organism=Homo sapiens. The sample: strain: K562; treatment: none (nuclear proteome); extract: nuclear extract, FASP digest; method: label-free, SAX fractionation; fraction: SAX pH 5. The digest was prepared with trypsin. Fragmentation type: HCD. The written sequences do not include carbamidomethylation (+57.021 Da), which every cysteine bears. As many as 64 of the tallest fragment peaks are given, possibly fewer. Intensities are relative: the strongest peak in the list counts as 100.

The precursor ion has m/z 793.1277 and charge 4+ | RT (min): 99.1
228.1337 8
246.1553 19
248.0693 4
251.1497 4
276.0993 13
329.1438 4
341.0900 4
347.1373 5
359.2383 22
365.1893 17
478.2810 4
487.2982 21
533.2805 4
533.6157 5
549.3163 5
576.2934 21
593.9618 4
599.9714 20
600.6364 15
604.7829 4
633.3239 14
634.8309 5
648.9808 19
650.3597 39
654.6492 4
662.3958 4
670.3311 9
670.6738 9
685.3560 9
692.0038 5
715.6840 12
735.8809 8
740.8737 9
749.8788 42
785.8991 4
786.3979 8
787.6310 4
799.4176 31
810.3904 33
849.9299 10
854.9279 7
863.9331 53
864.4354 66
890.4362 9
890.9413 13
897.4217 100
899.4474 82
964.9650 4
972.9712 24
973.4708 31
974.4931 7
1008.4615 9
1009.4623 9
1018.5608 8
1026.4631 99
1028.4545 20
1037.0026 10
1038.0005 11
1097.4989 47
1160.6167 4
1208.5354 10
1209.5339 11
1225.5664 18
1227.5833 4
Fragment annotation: 246.1553 is y(2) +AR; 359.2383 is y(3) +L; 487.2982 is y(4) +Q; 650.3597 is y(5) +Y; 810.3904 is y(6) +C; 897.4217 is y(7) +S; 1026.4631 is y(8) +E; 1097.4989 is y(9) +A; 1225.5664 is y(10) +Q; 228.1337 is b(2) +VQ; 365.1893 is b(3) +H; 478.2810 is b(4) +L; 549.3163 is b(5) +A; 662.3958 is b(6) +L; 634.8309 is b(11)++; 685.3560 is b(12)++ +T; 749.8788 is b(13)++ +E; 799.4176 is b(14)++ +V; 533.2805 is b(14)+++; 863.9331 is b(15)++ +E; 576.2934 is b(15)+++; 899.4474 is b(16)++ +A; 599.9714 is b(16)+++; 972.9712 is b(17)++ +M(ox); 648.9808 is b(17)+++; 1037.0026 is b(18)++ +Q; 1208.5354 is y(10)-NH3; 740.8737 is b(13)-H2O++; 854.9279 is b(15)-H2O++; 890.4362 is b(16)-H2O++; 890.9413 is b(16)-NH3++; 248.0693 is int. SC; 251.1497 is int. HL; 276.0993 is int. M(ox)Q; 329.1438 is int. QAE; 347.1373 is int. AM(ox)Q; 533.6157 is b(14)+++ M+1; 864.4354 is b(15)++ M+1; 973.4708 is b(17)++ M+1; 1209.5339 is y(10)-NH3 M+1
Possible identities: {"VQHLALHAFHNTEVEAM(ox)QAESCYQLAR": "99%"}
Mass error: -1.7 ppm; Matched intensity: 83%; Bonds covered: 20 of 26; Taxon: Homo sapiens; Neutral mass: 3168.482 Da